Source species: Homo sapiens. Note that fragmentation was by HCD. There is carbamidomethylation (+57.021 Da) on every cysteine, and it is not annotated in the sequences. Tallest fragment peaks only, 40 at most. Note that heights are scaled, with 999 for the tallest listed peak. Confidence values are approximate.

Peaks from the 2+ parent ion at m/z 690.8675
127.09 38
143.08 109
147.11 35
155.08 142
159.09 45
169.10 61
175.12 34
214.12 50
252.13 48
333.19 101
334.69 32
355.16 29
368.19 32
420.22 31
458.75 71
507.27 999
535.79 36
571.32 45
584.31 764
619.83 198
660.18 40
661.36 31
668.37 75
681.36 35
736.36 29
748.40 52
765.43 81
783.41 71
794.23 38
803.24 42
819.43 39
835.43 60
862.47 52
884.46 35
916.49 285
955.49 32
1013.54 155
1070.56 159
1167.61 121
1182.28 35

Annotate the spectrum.
  507.27 y10^2
  584.31 y12^2
  916.49 y9
  619.83 y13^2
  1070.56 y11
  1013.54 y10
  155.08 int. PG
  1167.61 y12
  143.08 b2
  333.19 y2
  458.75 y9^2
  169.10 int. AP
  748.40 y7
  214.12 b3
  252.13 int. PGP
  159.09 immonium W
  819.43 y8
  127.09 int. PG-28
  535.79 y11^2
  147.11 y1
  368.19 b5
  420.22 int. PGPPA
  661.36 y6

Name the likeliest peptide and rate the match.
AAAPGPPASSAAVWK
Est. probability: 99%
Apparently also in the isolation window: PEQAATPPVWER, 2+, precursor 690.85. Ions: y1 175.12, b3 355.16, y6 783.41, y7 884.46, y8 955.49